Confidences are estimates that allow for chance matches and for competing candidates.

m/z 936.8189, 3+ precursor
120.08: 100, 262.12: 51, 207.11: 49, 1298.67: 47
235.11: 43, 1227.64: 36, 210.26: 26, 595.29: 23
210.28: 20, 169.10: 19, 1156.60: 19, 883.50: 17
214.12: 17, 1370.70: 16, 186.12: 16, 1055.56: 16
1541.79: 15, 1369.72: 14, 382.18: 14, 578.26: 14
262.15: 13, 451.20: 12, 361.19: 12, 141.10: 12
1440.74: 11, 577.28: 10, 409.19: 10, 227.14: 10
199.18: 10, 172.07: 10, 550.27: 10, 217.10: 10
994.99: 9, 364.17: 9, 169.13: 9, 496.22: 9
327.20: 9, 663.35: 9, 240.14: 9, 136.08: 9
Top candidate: SFFNVLLGGFGGATAAAATGDQQQRPVK (0.90)
Formula: C125H194N36O38; Precursor mass error: -0.2 ppm; Bond coverage: 12 of 27; Residues whose order the peaks leave open: S1-F2, L6-A13, G20-D21, Q22-K28
Marked peaks:
  120.08 immonium F
  186.12 internal-NV-CO
  207.11 a2
  214.12 internal-NV
  217.10 b2-H2O
  235.11 b2
  262.12 internal-FN
  327.20 internal-NVL
  361.19 internal-FNV
  364.17 b3-H2O
  382.18 b3
  496.22 b4
  577.28 b5-H2O
  578.26 b5-NH3
  595.29 b5
  883.50 y7
  1055.56 y9
  1156.60 y10
  1227.64 y11
  1298.67 y12
  1369.72 y13
  1440.74 y14
  1541.79 y15

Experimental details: The sample material stems from Cupriavidus necator H16. Conditions of this sample: strain: Re2058/pCB113 (derived from H16); material: promoter pull-down eluate from crude protein extract; medium: mineral salts medium with canola oil and urea; treatment: promoter DNA pull-down. The peptides result from digestion with trypsin. MS/MS acquired on Q Exactive HF. Fragments with a clear isotope pattern were recalculated as singly charged ions.